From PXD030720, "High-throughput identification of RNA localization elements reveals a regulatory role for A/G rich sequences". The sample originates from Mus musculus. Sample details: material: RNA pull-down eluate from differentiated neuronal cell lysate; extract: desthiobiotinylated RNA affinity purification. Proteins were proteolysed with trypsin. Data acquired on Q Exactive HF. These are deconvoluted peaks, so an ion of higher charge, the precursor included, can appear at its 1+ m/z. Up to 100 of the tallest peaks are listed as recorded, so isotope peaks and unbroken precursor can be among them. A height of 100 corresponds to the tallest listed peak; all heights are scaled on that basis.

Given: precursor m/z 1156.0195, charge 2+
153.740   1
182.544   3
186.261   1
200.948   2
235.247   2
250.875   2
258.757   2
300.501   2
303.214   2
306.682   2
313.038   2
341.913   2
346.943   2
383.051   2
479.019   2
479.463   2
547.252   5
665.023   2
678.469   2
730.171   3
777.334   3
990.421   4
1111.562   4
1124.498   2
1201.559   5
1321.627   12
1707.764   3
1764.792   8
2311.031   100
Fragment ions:
y2 303.214
y12 1321.627
y16 1707.764
y17 1764.792
b6 547.252
b11 990.421
p 2311.031
Call: TGGPAYGPSSDPSTASETESEKR
Match probability: 60%
Measured neutral mass: 2310.024 Da